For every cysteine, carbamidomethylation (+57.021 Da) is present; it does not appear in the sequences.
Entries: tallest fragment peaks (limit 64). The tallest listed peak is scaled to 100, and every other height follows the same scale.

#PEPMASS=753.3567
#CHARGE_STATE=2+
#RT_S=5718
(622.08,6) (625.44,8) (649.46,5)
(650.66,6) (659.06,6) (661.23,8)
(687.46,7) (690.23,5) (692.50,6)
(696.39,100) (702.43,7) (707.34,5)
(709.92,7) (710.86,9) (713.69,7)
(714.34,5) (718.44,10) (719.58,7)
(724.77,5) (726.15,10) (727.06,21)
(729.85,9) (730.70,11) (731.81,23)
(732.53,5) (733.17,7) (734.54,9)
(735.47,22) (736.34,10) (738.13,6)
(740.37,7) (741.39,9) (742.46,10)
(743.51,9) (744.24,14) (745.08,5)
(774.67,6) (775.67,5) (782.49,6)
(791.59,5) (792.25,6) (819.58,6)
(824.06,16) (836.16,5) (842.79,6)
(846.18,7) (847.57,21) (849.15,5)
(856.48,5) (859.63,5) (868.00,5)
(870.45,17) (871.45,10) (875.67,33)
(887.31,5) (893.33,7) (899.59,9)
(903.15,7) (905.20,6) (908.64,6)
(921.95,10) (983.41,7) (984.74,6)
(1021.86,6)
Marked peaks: [(696.39, "y12 2+"), (744.24, "parent-H2O 2+")]
Shortlist:
1. [+43.0058]-APSWIDTGLSEMR (fairly confident)
Modified residues: carbamylation on the N-terminus
Elemental formula: C64H100N18O22S
Source protein: Alpha-crystallin B chain (Cryab, P23927)
Residues: 57-69
Species: Mus musculus
Neutral mass: 1504.699 Da

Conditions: Sample: Mus musculus. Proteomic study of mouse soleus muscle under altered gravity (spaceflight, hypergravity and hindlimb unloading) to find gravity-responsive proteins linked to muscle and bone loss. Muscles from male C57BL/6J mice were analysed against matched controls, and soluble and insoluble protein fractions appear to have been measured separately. The peptides come from proteins digested with trypsin. Instrument | LTQ Orbitrap Elite. Expect fragment mass errors of up to 0.5 m/z.